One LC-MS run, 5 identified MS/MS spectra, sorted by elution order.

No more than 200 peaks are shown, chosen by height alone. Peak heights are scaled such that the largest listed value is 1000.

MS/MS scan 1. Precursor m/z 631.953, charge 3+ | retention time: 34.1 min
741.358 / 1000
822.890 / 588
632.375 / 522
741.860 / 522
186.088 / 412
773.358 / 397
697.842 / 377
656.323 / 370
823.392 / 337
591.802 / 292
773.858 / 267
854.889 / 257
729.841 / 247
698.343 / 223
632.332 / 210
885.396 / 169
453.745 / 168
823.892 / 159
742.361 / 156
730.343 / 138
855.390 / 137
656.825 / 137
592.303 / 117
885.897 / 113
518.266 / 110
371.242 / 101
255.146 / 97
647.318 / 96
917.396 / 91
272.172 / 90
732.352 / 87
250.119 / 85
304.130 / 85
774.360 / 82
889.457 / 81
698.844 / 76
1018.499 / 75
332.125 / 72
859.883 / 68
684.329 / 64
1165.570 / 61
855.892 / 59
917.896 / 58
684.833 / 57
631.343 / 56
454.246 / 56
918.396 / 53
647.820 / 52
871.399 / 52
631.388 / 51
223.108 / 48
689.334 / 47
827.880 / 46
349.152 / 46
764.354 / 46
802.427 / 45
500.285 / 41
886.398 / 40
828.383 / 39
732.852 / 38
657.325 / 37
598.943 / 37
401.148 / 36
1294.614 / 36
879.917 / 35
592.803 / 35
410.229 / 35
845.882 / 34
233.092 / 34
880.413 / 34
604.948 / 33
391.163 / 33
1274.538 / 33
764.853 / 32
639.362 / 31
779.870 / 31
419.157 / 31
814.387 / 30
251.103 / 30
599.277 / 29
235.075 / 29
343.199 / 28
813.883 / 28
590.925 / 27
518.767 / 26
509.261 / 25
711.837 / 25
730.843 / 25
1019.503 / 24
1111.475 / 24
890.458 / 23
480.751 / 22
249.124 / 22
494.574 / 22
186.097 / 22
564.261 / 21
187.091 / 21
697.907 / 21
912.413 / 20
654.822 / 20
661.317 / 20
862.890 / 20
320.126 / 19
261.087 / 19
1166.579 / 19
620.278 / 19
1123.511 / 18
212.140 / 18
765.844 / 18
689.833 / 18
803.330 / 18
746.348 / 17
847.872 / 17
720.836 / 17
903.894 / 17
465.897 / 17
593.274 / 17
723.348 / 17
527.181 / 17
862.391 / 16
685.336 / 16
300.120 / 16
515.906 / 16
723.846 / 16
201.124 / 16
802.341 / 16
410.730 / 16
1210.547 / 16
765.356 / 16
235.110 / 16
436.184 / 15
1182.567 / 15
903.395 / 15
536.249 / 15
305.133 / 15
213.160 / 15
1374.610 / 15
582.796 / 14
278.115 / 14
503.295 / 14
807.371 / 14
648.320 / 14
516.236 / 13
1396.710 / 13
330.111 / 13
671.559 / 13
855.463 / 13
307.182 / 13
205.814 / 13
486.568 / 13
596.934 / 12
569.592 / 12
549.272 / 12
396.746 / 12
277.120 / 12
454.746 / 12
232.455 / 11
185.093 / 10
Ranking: {"ANYSM[Oxidation]EFESYREVPR": "99%"}
Monoisotopic mass: 1892.8363 Da
Explained peaks: b2+ (186.088) | b2+ 13C (187.091) | int YS-CO (223.108) | int YS-H2O (233.092) | int SM[Oxidation] (235.075) | int EF-CO (249.124) | int NY-CO (250.119) | int YS (251.103) | y2-NH3+ (255.146) | y2+ (272.172) | int EF (277.120) | int NY (278.115) | b3-NH3+ (332.125) | b3+ (349.152) | y3+ (371.242) | y6++ (410.229) | y6++ 13C (410.730) | b4-NH3+ (419.157) | b4+ (436.184) | y7++ (453.745) | y7++ 13C (454.246) | y7++ 13C2 (454.746) | y4+ (500.285) | y8-H2O++ (509.261) | y12+++ (515.906) | y12+++ 13C (516.236) | y8++ (518.266) | y8++ 13C (518.767) | int YSM[Oxidation]E (527.181) | int ESYR (536.249) | y9-H2O++ (582.796) | y9++ (591.802) | y9++ 13C (592.303) | y9++ 13C2 (592.803) | y5-NH3+ (639.362) | y10-H2O++ (647.318) | y10-H2O++ 13C (647.820) | y10-H2O++ 13C2 (648.320) | y10++ (656.323) | y10++ 13C (656.825) | y10++ 13C2 (657.325) | y11-CH4SO++ (697.842) | y11-CH4SO++ 13C (698.343) | y11-CH4SO++ 13C2 (698.844) | y11-H2O++ (720.836) | y11++ (729.841) | y11++ 13C (730.343) | y11++ 13C2 (730.843) | y12-CH4SO++ (741.358) | y12-CH4SO++ 13C (741.860) | y12-CH4SO++ 13C2 (742.361) | y12-H2O++ (764.354) | y12-H2O++ 13C (764.853) | y12-H2O++ 13C2 (765.356) | y12++ (773.358) | y12++ 13C (773.858) | y12++ 13C2 (774.360) | y6-NH3+ (802.427) | b13-NH3++ (803.330) | y13-CH4SO++ (822.890) | y13-CH4SO++ 13C (823.392) | y13-CH4SO++ 13C2 (823.892) | y13-H2O++ (845.882) | y13++ (854.889) | y13++ 13C (855.390) | y13++ 13C2 (855.892) | y7-NH3+ (889.457) | y7-NH3+ 13C (890.458) | y14-NH3++ (903.395) | y14-NH3++ 13C (903.894) | y8-NH3+ (1018.499) | y8-NH3+ 13C (1019.503) | y9-NH3+ (1165.570) | y9-NH3+ 13C (1166.579) | y10-NH3+ (1294.614)

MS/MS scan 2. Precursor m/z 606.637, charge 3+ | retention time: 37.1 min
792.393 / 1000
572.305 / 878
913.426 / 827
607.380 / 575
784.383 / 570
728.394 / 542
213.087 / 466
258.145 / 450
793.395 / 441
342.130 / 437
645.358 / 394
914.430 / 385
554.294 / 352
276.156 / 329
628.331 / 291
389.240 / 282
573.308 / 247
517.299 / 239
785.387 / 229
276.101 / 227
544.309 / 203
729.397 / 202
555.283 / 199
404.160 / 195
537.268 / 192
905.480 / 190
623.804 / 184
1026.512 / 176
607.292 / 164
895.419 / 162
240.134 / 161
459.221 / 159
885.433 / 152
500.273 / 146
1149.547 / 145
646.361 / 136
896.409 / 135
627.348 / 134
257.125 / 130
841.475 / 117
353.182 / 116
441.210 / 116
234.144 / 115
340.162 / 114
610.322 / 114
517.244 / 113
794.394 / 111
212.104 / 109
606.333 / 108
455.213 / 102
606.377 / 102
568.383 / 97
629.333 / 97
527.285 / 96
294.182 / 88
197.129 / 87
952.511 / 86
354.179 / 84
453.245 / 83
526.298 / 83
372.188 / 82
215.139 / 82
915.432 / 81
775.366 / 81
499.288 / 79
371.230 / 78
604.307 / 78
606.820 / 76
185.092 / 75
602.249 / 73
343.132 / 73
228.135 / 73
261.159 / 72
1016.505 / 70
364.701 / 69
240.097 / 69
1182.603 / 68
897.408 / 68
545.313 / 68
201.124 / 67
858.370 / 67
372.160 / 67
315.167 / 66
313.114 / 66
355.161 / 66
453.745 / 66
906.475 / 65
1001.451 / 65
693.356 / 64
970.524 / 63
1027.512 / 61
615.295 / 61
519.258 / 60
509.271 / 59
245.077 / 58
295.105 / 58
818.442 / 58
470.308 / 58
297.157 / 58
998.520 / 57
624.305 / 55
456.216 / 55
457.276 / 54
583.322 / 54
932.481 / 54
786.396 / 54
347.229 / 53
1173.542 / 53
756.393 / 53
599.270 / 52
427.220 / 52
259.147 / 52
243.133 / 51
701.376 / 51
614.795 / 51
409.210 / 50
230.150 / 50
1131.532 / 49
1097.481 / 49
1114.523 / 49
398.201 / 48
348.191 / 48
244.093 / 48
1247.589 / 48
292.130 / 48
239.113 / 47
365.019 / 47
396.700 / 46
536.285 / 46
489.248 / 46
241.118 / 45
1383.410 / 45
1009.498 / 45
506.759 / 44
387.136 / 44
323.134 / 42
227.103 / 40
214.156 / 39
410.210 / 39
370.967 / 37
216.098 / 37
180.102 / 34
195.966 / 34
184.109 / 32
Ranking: {"KENSLPDEIM[Oxidation]QQIEK": "99%"}
Monoisotopic mass: 1816.8877 Da
Explained peaks: int PD-CO (185.092) | int SL (201.124) | int PD (213.087) | int EI-CO (215.139) | int EN-CO (216.098) | a2+ (230.150) | b2-H2O+ (240.134) | b2-NH3+ (241.118) | int EI (243.133) | int EN (244.093) | int DE (245.077) | int QQ (257.125) | b2+ (258.145) | b2+ 13C (259.147) | int M[Oxidation]Q (276.101) | y2+ (276.156) | int NSL-H2O (297.157) | int NSL (315.167) | int PDE (342.130) | int PDE 13C (343.132) | b3-H2O+ (354.179) | b3-NH3+ (355.161) | y6-CH4SO++ (364.701) | y3-H2O+ (371.230) | b3+ (372.188) | y3+ (389.240) | y6++ (396.700) | int M[Oxidation]QQ (404.160) | b4-H2O+ (441.210) | y7++ (453.245) | y7++ 13C (453.745) | int LPDE (455.213) | int LPDE 13C (456.216) | b4+ (459.221) | y4-H2O+ (499.288) | y4-NH3+ (500.273) | int IM[Oxidation]QQ (517.244) | y4+ (517.299) | a5+ (544.309) | a5+ 13C (545.313) | b5-H2O+ (554.294) | b5-NH3+ (555.283) | b5+ (572.305) | b5+ 13C (573.308) | int PDEIM[Oxidation] (602.249) | y10-H2O++ (614.795) | y10-NH3++ (615.295) | y10++ (623.804) | y10++ 13C (624.305) | y5-H2O+ (627.348) | y5-NH3+ (628.331) | y5-NH3+ 13C (629.333) | y5+ (645.358) | y5+ 13C (646.361) | y6-CH4SO+ (728.394) | y6-CH4SO+ 13C (729.397) | a7+ (756.393) | y6-NH3+ (775.366) | b7+ (784.383) | b7+ 13C (785.387) | b7+ 13C2 (786.396) | y6+ (792.393) | y6+ 13C (793.395) | y6+ 13C2 (794.394) | y7-CH4SO+ (841.475) | a8+ (885.433) | b8-H2O+ (895.419) | b8-NH3+ (896.409) | b8-NH3+ 13C (897.408) | y7+ (905.480) | b8+ (913.426) | b8+ 13C (914.430) | b8+ 13C2 (915.432) | y8-CH4SO+ (970.524) | a9+ (998.520) | y8-H2O+ (1016.505) | b9+ (1026.512) | b9+ 13C (1027.512) | y9-H2O+ (1131.532) | y9+ (1149.547) | b10+ (1173.542) | y10-CH4SO+ (1182.603)

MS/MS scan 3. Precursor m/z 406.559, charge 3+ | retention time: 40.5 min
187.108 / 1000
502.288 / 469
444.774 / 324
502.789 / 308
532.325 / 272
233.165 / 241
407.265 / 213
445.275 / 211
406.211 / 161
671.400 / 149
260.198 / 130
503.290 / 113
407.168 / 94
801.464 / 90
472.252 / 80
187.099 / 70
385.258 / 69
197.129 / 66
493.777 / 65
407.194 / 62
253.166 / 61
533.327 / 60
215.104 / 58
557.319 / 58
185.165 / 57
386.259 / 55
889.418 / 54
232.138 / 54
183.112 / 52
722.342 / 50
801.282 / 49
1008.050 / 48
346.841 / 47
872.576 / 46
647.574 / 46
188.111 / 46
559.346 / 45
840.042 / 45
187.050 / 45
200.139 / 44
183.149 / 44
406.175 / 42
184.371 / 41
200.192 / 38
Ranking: {"DVDSIRFPLR": "90%"}
Monoisotopic mass: 1216.6564 Da
Explained peaks: a2+ (187.108) | a2+ 13C (188.111) | b2+ (215.104) | y3+ (385.258) | y7++ (444.774) | y7++ 13C (445.275) | int DSIR (472.252) | y8-NH3++ (493.777) | y8++ (502.288) | y8++ 13C (502.789) | y8++ 13C2 (503.290) | y4+ (532.325) | y4+ 13C (533.327) | y5-NH3+ (671.400)

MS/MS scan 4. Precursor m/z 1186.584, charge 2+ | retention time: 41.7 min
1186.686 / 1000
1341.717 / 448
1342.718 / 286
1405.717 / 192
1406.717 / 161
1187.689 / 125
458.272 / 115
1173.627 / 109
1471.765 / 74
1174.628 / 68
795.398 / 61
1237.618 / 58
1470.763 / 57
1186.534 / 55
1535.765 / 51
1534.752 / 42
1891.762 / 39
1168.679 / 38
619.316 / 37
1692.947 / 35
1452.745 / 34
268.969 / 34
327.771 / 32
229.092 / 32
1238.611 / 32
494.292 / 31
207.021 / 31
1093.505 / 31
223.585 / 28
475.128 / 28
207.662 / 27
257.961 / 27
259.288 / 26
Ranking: {"LYGYNNLEPAPVM[Oxidation]VSSYPVSR": "90%"}
Monoisotopic mass: 2371.1518 Da
Explained peaks: y4+ (458.272) | y11++ (619.316) | y7+ (795.398) | y11-CH4SO+ (1173.627) | y11-CH4SO+ 13C (1174.628) | y11+ (1237.618) | y11+ 13C (1238.611) | y13-CH4SO+ (1341.717) | y13-CH4SO+ 13C (1342.718) | y13+ (1405.717) | y13+ 13C (1406.717) | y14-CH4SO+ (1470.763) | y14-CH4SO+ 13C (1471.765) | y14+ (1534.752) | y14+ 13C (1535.765)

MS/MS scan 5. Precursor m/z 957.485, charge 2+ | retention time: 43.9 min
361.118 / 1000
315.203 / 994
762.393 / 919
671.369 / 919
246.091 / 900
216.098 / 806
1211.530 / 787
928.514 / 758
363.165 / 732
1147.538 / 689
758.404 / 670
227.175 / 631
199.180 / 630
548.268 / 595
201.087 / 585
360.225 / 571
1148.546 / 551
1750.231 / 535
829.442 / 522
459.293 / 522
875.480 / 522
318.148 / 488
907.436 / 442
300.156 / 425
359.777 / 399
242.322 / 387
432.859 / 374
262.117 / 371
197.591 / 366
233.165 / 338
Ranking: {"NMDIADNLVVASPDVGGVK": "90%"}
Monoisotopic mass: 1912.9564 Da
Explained peaks: b2+ (246.091) | int DIA (300.156) | y4+ (360.225) | b3+ (361.118) | y5+ (459.293) | y7+ (671.369) | y8+ (758.404) | y9+ (829.442) | y10+ (928.514)

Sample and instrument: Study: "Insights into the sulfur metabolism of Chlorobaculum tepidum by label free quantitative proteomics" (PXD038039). Species of origin: Chlorobaculum tepidum TLS. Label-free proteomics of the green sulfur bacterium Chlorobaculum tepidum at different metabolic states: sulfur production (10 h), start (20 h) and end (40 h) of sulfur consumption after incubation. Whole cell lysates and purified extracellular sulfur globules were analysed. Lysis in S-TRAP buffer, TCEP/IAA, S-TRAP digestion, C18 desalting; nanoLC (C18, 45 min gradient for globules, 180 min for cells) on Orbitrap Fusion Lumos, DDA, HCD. Conditions of this sample: material: extracellular sulfur globules; time: 40 hours post incubation. The proteins were cleaved with trypsin. The method of fragmentation was HCD.